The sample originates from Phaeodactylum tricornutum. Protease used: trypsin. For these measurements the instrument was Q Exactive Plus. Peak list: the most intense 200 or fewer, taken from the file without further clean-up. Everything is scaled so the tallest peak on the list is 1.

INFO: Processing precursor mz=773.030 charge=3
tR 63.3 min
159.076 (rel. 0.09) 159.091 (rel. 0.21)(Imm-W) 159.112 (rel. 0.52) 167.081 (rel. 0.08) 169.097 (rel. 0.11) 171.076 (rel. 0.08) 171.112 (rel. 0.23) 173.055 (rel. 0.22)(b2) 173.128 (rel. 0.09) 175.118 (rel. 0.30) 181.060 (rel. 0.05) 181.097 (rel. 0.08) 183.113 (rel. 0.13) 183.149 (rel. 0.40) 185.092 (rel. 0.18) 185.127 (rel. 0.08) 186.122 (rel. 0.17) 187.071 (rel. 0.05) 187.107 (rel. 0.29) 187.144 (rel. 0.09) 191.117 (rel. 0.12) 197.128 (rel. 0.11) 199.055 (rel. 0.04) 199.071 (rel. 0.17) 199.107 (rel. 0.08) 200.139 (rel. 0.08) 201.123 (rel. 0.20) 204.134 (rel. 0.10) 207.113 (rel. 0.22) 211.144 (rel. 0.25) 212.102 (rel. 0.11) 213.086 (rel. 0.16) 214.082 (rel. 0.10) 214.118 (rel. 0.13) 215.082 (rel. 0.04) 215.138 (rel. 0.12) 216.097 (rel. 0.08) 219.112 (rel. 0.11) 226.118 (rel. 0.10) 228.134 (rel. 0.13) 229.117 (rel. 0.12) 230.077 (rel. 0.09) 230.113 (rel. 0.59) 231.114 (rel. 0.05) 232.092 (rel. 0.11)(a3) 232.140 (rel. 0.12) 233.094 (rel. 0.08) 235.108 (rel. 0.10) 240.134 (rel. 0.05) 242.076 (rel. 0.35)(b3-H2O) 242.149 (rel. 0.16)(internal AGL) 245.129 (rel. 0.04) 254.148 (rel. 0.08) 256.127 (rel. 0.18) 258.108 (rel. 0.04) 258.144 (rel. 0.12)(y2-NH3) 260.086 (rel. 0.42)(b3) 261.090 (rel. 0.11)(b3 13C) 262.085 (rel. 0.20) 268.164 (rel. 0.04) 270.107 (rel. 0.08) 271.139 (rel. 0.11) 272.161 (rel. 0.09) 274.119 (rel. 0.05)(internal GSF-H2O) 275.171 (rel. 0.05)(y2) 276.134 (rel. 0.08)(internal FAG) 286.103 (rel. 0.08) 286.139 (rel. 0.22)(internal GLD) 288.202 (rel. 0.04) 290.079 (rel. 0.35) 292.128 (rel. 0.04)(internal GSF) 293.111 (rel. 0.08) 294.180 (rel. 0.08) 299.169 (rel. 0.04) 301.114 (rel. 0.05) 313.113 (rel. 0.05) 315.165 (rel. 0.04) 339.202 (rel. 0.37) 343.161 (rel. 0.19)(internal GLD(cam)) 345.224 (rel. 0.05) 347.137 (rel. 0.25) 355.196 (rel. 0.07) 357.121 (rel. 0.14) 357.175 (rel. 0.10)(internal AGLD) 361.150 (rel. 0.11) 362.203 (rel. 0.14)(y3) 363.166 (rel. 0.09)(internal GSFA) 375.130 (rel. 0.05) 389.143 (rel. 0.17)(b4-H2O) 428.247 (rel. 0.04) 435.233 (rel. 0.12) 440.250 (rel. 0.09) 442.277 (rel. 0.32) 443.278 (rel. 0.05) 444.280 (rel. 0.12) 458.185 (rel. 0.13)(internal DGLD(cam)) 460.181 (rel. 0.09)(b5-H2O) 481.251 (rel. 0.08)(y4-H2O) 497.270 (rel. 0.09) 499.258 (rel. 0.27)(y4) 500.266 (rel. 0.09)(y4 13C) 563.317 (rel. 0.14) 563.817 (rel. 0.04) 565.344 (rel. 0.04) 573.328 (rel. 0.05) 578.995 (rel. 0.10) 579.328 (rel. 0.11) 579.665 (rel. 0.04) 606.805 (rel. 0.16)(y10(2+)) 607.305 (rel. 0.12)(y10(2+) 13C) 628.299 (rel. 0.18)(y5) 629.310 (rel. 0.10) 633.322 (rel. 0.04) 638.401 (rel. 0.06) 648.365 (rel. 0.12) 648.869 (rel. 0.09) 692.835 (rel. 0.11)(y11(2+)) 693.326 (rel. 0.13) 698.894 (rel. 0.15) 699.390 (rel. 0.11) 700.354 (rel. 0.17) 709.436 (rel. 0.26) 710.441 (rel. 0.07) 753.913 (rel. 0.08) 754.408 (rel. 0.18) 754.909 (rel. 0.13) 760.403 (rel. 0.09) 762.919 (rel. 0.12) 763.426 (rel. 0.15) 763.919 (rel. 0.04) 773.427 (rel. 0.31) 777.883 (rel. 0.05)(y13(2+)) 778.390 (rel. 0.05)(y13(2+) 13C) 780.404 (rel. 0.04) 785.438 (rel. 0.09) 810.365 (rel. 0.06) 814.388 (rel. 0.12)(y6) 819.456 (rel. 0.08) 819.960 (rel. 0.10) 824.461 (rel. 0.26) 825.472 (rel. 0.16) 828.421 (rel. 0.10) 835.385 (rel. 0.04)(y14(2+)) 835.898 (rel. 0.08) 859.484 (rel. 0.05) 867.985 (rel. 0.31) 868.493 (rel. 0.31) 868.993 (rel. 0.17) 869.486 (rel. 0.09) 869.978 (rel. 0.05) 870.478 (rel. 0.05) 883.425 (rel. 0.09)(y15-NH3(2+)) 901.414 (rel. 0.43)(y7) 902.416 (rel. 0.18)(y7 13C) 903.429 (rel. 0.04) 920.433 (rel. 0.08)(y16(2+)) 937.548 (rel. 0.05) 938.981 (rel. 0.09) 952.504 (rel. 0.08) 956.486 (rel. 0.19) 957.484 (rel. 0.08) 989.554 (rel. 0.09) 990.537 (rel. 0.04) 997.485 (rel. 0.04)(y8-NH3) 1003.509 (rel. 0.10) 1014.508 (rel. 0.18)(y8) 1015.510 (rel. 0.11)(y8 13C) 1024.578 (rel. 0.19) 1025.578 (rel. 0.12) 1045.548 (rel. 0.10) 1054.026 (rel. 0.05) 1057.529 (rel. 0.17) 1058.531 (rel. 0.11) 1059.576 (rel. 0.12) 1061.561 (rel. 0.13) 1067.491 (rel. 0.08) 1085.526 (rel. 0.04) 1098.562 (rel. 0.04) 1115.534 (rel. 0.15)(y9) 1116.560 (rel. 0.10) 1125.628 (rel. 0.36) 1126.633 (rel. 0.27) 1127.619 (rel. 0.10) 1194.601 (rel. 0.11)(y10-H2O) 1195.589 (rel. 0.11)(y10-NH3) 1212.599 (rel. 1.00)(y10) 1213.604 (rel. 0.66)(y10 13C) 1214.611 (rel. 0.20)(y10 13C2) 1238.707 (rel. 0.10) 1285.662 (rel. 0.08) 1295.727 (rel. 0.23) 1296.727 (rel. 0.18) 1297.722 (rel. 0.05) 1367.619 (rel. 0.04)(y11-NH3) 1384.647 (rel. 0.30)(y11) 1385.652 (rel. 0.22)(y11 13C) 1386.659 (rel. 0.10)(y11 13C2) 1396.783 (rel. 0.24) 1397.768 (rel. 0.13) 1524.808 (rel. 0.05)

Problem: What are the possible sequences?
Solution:
#1 DGSFAGLDGLD(cam)PTLSWEHSQK [90%]